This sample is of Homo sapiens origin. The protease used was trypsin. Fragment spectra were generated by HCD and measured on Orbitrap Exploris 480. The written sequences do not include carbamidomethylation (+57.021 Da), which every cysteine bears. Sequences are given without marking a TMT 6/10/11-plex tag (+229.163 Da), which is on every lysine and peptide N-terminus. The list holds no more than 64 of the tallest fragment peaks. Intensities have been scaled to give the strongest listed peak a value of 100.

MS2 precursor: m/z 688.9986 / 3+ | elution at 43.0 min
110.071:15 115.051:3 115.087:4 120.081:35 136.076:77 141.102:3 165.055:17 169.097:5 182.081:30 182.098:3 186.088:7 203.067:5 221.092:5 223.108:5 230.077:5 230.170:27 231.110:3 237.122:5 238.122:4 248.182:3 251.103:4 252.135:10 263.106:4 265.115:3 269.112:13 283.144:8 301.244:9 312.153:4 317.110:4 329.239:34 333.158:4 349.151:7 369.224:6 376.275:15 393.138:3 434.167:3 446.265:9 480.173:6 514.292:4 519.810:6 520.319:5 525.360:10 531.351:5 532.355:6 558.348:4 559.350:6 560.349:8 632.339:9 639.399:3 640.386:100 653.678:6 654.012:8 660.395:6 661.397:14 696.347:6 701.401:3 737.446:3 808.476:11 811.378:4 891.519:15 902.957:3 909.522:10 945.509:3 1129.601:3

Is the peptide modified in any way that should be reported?
None.

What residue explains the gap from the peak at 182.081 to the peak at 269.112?
The peaks are 87.031 apart, matching serine (S) with residue mass 87.032.

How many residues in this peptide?
Its length is 17 residues.

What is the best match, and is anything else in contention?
{"VPVDPATYGQFYGGDSY": "almost certain"}

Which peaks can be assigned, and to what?
640.386 [b4], 136.076 [imm(Y)], 120.081 [imm(F)], 329.239 [b1], 182.081 [y1], 230.170 [whole tag], 891.519 [b7-H2O], 269.112 [y2], 808.476 [b6], 525.360 [b3], 909.522 [b7], 301.244 [a1], 186.088 [internal GQ], 349.151 [internal YGQ], 480.173 [y5-H2O], 221.092 [internal YG], 230.077 [internal GGD], 169.097 [internal PA], 203.067 [internal DS], 317.110 [internal GGDS], 251.103 [y2-H2O], 333.158 [internal GQF], 312.153 [internal PVD], 393.138 [internal YGGD], 115.051 [internal GG], 141.102 [internal PA-CO], 1129.601 [b9], 737.446 [b5]

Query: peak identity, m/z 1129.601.
Identity of m/z 1129.601: b9 - the first 9 residues (VPVDPATYG), charge 1+.

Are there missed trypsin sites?
There are none.

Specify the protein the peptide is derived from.
Gelsolin (GSN, P06396), residues 458 to 474 (not unique: other genes encoding it, 1).

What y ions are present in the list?
y1 and y2.